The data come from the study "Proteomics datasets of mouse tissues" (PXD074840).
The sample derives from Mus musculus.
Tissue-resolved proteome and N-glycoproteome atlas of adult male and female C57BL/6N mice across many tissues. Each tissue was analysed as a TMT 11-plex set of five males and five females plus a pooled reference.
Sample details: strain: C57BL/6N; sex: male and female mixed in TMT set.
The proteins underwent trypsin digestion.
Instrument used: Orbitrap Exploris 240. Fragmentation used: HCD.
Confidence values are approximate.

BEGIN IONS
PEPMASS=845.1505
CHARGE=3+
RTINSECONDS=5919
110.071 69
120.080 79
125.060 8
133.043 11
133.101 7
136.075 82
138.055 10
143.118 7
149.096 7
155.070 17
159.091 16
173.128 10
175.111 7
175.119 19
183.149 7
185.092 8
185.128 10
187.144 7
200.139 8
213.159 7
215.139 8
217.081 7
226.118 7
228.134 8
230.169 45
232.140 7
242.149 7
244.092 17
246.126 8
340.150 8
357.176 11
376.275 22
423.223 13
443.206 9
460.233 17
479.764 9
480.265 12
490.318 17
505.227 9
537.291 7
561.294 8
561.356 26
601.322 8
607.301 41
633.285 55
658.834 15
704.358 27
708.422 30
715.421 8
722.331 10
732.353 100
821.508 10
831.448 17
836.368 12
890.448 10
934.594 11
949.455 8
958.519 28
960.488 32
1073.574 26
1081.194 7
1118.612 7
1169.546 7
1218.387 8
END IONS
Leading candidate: (tmt)-MLLEDELQDAVLLLFANK(tmt) - 99%
Molecular formula: C110[13C]8H195N23[15N]2O33S
Calculated monoisotopic mass: 2532.4279 Da
Cleavages seen: 9 of 17
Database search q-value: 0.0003
Taxon: Mus musculus
Neutral mass: 2532.430 Da
Order not shown by the fragments: M1-D5, Q8-L12
Fragment matches:
Imm-F	120.08
tag ion	230.17
internal LQD	357.18
y1	376.28
y2	490.32
y3	561.36
y4	708.42
y5	821.51
b5	831.45
y6	934.59
b6	960.49
b7	1073.57